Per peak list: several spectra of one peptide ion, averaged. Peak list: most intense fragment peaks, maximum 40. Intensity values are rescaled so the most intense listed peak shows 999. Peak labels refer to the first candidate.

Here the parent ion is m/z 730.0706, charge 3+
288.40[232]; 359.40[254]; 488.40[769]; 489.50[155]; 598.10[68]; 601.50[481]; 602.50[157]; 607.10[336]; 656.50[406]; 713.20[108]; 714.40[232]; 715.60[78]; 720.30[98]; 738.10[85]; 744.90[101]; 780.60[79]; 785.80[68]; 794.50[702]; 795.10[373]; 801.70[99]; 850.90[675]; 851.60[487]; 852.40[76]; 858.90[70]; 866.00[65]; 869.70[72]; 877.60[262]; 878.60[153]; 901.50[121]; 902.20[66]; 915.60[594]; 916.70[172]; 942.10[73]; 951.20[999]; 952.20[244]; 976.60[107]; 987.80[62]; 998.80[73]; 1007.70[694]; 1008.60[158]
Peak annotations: y2 +LR = 288.40 | y3 +A = 359.40 | y4 +E = 488.40 | y5 +L = 601.50 | y6 +L = 714.40 | y7 +Y = 877.60 | y8 +V = 976.60 | y14^2 = 866.00 | y16^2 +EN = 987.80 | b10^2 = 607.10 | b11^2 +V = 656.50 | b12^2 +Y = 738.10 | b13^2 +L = 794.50 | b14^2 +L = 850.90 | b15^2 +E = 915.60 | b16^2 +A = 951.20 | b17^2 +L = 1007.70 | b10-18^2 = 598.10 | b16-18^2 = 942.10 | b17-18^2 = 998.80 | y4 isotope = 489.50 | y5 isotope = 602.50 | y6 isotope = 715.60 | y7 isotope = 878.60
Proposed peptide: TIENRIQEEVVYLLEALR, 0.99
Modifications: none
Monoisotopic mass: 2187.1899 Da
Explained intensity: 76%
Bond coverage: 10 of 17
Source protein: Cytochrome P450 2C70 (Cyp2c70, P19225)
Location: 140-157
Taxon: Rattus norvegicus
Residues the ladder does not order: T1-I2, E3-N4, R5-V10

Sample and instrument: The sample was sourced from Rattus norvegicus. The experiment used CID for fragmentation. Fragments were measured at unit resolution, so match them within 0.5 m/z.